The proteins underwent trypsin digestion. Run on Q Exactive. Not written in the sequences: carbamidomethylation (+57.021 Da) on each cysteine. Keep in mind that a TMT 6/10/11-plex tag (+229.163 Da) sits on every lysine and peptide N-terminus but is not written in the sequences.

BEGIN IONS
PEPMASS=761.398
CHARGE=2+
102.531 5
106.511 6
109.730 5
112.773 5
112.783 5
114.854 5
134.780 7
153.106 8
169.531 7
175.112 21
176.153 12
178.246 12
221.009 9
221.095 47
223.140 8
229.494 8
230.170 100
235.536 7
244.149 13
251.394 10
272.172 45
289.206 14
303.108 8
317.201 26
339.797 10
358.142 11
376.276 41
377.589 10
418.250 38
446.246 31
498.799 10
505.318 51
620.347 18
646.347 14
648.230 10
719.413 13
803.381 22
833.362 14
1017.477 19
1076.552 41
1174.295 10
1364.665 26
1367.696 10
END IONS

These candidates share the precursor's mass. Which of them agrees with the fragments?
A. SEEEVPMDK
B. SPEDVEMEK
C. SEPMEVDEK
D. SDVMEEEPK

C; SEPMEVDEK. Ion matches (b and y): 4 for A, 4 for B, 9 for C and 2 for D.

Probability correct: 0.99
What each peak is:
mz,ion
230.170,tag ion
289.206,a1+
317.201,b1+
358.142,int. EPM
376.276,y1+
418.250,a2+
446.246,b2+
505.318,y2+
620.347,y3+
719.413,y4+
803.381,b5+
1017.477,b7+
1076.552,y7+